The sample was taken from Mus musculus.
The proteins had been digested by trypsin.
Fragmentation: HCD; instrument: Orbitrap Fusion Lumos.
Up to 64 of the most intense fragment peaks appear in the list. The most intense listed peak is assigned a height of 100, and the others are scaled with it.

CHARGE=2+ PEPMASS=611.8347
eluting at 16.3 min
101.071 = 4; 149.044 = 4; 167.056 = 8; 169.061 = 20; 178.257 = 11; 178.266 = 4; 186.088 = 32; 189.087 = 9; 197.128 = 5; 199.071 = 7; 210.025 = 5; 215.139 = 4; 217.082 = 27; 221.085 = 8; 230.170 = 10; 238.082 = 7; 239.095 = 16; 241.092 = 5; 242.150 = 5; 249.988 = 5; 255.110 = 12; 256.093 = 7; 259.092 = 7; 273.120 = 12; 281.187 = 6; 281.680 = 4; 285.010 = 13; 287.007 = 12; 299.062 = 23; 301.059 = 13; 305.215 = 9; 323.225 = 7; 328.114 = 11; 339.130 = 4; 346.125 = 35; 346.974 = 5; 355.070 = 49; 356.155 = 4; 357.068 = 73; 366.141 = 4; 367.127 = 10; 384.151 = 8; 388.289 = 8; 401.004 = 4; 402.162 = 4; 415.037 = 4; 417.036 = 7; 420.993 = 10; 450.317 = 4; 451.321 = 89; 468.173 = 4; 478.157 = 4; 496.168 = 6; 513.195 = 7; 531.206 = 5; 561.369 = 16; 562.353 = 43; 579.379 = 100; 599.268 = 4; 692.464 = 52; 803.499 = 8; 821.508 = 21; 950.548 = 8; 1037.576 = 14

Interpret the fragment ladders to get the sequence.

The neutral mass is 1221.655 Da for the 2+ precursor at m/z 611.8347.

Start at 19.018 (water plus a proton) and follow the y series from the C-terminus:
y1 451.321: +432.303 = K(+304.21)
y2 579.379: +128.058 = Q
y3 692.464: +113.085 = L/I
y4 821.508: +129.044 = E
y5 950.548: +129.040 = E
y6 1037.576: +87.028 = S
Step from the final y ion to the whole peptide (MH+): 185.09 = maybe A + N, or G + Q; order not shown

b series | from N-terminus | start H+ (1.007):
b2 186.088: +185.081 = maybe A + N, or G + Q; order not shown
b3 273.120: +87.032 = S
b4 402.162: +129.042 = E
b5 531.206: +129.044 = E
Subtracting water and the last b ion from MH+: 673.45 = a gap of unknown composition

Reading, N- to C-terminus: [185.081 Da]SEELQK[TMTpro] (unresolved stretches are given as masses). L is written for L/I.

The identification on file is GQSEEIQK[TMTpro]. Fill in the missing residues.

- GQ: calculated 185.080, observed 185.081
The whole peptide comes to 1221.653 Da, against 1221.655 measured.

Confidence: confident
Explained peaks: 101.071 immonium Q, 169.061 b2-NH3+, 186.088 b2+, 189.087 int. SE-CO, 199.071 int. SE-H2O, 217.082 int. SE, 242.150 int. IQ, 255.110 b3-H2O+, 256.093 b3-NH3+, 259.092 int. EE, 273.120 b3+, 305.215 whole tag, 328.114 int. SEE-H2O, 346.125 int. SEE, 384.151 b4-H2O+, 402.162 b4+, 451.321 y1+, 513.195 b5-H2O+, 531.206 b5+, 561.369 y2-H2O+, 562.353 y2-NH3+, 579.379 y2+, 692.464 y3+, 803.499 y4-H2O+, 821.508 y4+, 950.548 y5+, 1037.576 y6+